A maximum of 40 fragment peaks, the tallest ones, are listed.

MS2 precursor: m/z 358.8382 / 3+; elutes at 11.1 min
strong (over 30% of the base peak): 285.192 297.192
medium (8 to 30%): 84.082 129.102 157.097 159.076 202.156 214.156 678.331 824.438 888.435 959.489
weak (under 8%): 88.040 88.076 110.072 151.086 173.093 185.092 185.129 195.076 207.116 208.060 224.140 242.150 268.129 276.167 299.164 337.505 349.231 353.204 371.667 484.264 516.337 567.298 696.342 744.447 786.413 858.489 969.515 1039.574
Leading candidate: DAKEM(ox)AHTR
Certainty: 90%
Modifications: oxidation on M5
Formula: C42H71N15O16S
Calculated monoisotopic mass: 1073.4924 Da
Intensity explained: 21%
Protein match: Unconventional myosin-Va (MYO5A, Q9Y4I1)
Residues: 301-309
Taxon: Homo sapiens
Observed mass: 1073.493 Da
Labelled peaks:
276.17  y(2)+
207.12  y(3)++
484.26  y(4)+
888.44  y(7)+
959.49  y(8)+
567.30  y(5)-CH4SO+
696.34  y(6)-CH4SO+
371.67  y(6)-H2O++
824.44  y(7)-CH4SO+
88.04  a(1)+
159.08  a(2)+
337.51  p-CH4SO+++
84.08  Imm-K-NH3
110.07  Imm-H

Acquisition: Source species: Homo sapiens. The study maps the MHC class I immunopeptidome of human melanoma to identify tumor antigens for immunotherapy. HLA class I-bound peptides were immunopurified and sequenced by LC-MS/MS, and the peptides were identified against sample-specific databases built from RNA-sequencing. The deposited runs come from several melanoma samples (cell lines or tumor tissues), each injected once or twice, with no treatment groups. Recorded for this sample: extract: MHC class I immunoprecipitated peptides. Measurement was carried out with no protease digestion. The measurements were made on orbitrap.